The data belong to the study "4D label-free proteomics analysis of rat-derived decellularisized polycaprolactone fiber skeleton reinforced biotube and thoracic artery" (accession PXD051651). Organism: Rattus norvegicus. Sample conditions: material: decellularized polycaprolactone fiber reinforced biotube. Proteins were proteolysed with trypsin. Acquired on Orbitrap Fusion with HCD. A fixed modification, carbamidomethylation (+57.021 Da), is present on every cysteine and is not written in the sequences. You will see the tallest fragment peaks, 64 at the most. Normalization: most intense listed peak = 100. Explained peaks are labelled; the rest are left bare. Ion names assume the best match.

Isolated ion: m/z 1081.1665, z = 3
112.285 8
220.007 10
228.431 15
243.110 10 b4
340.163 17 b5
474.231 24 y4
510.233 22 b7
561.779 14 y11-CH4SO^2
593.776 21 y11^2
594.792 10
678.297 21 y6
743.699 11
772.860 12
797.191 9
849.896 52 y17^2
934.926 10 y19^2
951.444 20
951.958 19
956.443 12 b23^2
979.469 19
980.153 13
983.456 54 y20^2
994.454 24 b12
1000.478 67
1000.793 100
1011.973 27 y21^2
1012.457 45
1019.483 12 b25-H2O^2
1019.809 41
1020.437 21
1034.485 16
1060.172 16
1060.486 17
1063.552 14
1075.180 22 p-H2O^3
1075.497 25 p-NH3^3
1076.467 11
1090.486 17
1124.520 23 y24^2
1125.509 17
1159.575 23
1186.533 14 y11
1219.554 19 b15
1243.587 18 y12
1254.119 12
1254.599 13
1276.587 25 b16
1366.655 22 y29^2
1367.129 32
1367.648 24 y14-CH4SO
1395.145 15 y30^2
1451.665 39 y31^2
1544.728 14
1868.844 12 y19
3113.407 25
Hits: {"GGAGPP(+15.99)GP(+15.99)EGGKGPAGPP(+15.99)GP(+15.99)PGTSGPP(+15.99)GLQGM(+15.99)P(+15.99)GER": "20%", "GGAGPP(+15.99)GP(+15.99)EGGKGPAGPP(+15.99)GPP(+15.99)GTSGP(+15.99)PGLQGM(+15.99)P(+15.99)GER": "20%"}